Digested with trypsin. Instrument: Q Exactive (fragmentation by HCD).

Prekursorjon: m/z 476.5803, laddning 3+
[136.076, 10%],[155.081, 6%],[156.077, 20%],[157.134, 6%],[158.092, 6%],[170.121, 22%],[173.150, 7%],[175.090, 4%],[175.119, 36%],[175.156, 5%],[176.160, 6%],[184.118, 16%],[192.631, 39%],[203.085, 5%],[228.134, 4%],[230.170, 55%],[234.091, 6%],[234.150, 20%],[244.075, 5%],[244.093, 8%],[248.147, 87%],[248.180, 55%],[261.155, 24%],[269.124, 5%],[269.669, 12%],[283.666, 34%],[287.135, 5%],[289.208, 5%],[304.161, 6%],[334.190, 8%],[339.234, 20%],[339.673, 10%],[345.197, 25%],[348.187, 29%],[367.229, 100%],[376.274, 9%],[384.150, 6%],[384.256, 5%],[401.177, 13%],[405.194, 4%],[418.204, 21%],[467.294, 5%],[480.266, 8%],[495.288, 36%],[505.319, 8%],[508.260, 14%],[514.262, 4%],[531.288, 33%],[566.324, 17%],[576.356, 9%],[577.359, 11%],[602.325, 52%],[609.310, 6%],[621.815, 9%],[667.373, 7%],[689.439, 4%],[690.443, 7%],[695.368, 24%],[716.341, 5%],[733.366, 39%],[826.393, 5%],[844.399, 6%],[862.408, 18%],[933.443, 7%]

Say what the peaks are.
367.229 (b(1)); 248.147 (b(2)++); 230.170 (tag ion); 602.325 (y(5)); 733.366 (y(6)); 495.288 (b(2)); 175.119 (y(1)); 283.666 (b(3)++); 531.288 (y(4)); 348.187 (b(4)++); 695.368 (b(4)); 418.204 (y(3)); 339.234 (a(1)); 862.408 (y(7)); 566.324 (b(3)); 184.118 (b(1)++); 401.177 (y(3)-NH3); 339.673 (b(4)-NH3++); 244.093 (int NE); 933.443 (y(8)); 667.373 (a(4)); 158.092 (y(1)-NH3); 844.399 (y(7)-H2O); 304.161 (y(2)); 716.341 (y(6)-NH3); 203.085 (int MA); 467.294 (a(2)); 287.135 (y(2)-NH3); 175.090 (int MA-CO); 228.134 (int LN); 514.262 (y(4)-NH3); 405.194 (b(5)-NH3++)

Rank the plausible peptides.
(tmt)-HQAEMALNER - 99%